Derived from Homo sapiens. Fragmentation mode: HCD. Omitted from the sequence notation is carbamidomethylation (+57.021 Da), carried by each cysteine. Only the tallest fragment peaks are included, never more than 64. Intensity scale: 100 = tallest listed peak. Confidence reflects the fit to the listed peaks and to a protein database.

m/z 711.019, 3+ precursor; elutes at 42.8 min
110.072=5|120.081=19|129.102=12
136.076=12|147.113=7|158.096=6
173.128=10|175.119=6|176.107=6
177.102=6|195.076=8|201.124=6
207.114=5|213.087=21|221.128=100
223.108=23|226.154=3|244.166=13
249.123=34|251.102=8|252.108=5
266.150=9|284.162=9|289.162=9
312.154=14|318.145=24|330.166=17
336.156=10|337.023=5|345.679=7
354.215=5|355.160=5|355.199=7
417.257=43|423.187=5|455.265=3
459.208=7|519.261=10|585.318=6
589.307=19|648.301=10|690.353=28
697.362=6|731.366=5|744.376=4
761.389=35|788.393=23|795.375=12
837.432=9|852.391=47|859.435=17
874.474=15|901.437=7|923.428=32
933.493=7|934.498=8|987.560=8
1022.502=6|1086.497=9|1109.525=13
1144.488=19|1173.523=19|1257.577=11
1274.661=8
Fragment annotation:
y(1): 175.119
y(3): 289.162
y(4): 417.257
y(6): 589.307
y(7): 690.353
y(7)^2: 345.679
y(8): 761.389
y(9): 874.474
y(10): 987.560
y(13): 1274.661
y(17)^2: 901.437
b(3): 330.166
b(4): 459.208
b(10): 1144.488
b(11): 1257.577
y(14)-H2O^2: 697.362
b(2)-H2O: 213.087
b(3)-H2O: 312.154
imm(H): 110.072
imm(F): 120.081
Best candidate: (ac)-STVEFNHTGELLATGDKGGR [high]
PTMs: acetylation on the N-terminus
Intensity explained: 34%
Measured neutral mass: 2130.035 Da
Residues whose order the peaks leave open: S1-V3, F5-H7, T8-E10, G15-D16